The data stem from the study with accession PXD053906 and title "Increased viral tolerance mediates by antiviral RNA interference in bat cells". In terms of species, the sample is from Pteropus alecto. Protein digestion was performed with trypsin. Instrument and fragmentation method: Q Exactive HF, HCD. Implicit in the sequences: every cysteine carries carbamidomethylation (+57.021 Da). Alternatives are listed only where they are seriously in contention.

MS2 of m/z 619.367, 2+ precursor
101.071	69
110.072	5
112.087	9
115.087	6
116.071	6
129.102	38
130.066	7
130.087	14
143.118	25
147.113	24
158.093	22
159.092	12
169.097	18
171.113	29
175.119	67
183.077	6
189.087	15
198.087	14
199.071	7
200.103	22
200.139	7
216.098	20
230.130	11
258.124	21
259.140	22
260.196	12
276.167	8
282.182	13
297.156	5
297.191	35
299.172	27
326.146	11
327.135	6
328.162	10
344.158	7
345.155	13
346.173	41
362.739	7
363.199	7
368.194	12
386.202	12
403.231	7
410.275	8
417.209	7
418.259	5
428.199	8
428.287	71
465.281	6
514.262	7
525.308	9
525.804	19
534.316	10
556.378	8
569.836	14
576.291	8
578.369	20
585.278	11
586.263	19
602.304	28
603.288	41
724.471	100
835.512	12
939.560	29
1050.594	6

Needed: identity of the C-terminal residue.
K = lysine.

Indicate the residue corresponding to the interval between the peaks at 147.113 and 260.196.
The gap comes to 113.083. The residue that fits is leucine or isoleucine (L/I), residue mass 113.084.

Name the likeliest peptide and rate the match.
1. VAQSQPAKPALK	99%

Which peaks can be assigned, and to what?
724.471 (y7); 428.287 (y4); 101.071 (Q immonium); 129.102 (y1-H2O); 297.191 (int PAK); 939.560 (y9); 171.113 (b2); 299.172 (b3); 143.118 (a2); 147.113 (y1); 578.369 (int PAKPAL); 525.804 (y10-NH3++); 569.836 (y11++); 130.087 (y1-NH3); 282.182 (int PAL); 368.194 (b4-H2O); 835.512 (y8-NH3); 260.196 (y2); 386.202 (b4); 326.146 (int QSQ-H2O); 534.316 (y10++); 525.308 (y10-H2O++); 556.378 (y5); 410.275 (y4-H2O); 362.739 (y7++); 344.158 (int QSQ); 514.262 (b5); 1050.594 (y10-NH3); 465.281 (int PAKPA); 418.259 (y8-NH3++); 297.156 (int QPA)

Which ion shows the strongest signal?
m/z 724.471 = y7; the last 7 residues (PAKPALK), charge 1+.

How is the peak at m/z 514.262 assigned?
For m/z 514.262, the assignment is b5: the first 5 residues (VAQSQ), charge 1+.